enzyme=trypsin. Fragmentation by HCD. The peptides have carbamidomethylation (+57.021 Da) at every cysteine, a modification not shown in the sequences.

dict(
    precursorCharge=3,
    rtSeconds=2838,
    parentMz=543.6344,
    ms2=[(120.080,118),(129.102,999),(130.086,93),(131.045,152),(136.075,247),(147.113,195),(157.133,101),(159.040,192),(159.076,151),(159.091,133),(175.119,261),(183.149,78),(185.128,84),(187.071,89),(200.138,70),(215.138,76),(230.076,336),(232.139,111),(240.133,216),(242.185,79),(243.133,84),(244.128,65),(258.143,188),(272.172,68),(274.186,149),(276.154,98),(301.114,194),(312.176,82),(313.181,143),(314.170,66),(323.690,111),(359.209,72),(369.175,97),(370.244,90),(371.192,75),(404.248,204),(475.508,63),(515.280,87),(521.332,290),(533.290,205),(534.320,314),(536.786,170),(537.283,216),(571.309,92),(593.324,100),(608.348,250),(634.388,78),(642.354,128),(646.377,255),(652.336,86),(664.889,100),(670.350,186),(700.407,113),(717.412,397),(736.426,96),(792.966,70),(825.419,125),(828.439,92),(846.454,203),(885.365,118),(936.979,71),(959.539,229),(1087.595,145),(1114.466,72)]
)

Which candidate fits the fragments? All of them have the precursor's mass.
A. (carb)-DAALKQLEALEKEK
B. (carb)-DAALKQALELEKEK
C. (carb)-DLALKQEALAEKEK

A.

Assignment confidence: 0.99
Peaks accounted for:
147.11	y1
276.15	y2
404.25	y3
533.29	y4
646.38	y5
323.69	y5²⁺
717.41	y6
359.21	y6²⁺
846.45	y7
959.54	y8
1087.60	y9
608.35	y10²⁺
664.89	y11²⁺
700.41	y12²⁺
159.04	b1
230.08	b2
301.11	b3
670.35	b6
129.10	y1-H2O
130.09	y1-NH3
258.14	y2-H2O
515.28	y4-H2O
828.44	y7-H2O
652.34	b6-H2O
131.05	a1
642.35	a6
157.13	internal-AL-CO
185.13	internal-AL
215.14	internal-LE-CO
242.19	internal-LK
243.13	internal-LE
314.17	internal-LEA
370.24	internal-LKQ
371.19	internal-QLE